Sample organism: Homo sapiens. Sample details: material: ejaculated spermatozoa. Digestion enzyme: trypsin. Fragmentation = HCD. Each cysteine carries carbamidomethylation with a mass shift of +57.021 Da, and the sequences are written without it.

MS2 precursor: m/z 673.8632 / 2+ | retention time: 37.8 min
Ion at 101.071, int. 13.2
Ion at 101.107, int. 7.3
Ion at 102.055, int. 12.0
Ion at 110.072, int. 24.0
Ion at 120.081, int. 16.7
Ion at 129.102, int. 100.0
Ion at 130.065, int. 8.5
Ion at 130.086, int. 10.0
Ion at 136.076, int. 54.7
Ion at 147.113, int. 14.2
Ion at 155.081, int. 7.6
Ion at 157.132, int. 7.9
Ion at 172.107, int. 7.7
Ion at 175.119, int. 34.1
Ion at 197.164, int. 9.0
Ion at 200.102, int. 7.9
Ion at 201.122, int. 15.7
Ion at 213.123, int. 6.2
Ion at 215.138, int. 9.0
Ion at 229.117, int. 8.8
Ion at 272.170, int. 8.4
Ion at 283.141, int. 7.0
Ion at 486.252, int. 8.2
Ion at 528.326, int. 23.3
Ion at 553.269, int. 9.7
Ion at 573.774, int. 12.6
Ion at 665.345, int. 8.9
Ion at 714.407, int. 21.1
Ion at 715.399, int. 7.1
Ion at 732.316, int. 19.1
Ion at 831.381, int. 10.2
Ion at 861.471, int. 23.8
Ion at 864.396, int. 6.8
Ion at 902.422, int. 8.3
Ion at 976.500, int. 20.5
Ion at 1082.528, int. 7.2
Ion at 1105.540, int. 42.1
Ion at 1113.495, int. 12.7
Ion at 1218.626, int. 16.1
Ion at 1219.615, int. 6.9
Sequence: KIEDFWGPAKR
ID confidence: high
Not ruled out: none
Chemical formula: C63H95N17O16
Precursor mass error: -1.8 ppm
Measured neutral mass: 1345.712 Da
Order taken from the database: G7-K10
Peak annotations: 101.11 [a1], 102.06 [immonium E], 120.08 [immonium F], 175.12 [y1], 486.25 [b4], 528.33 [y5], 553.27 [y9^2+], 665.35 [p-NH3^2+], 714.41 [y6], 861.47 [y7], 976.50 [y8], 1105.54 [y9], 1218.63 [y10]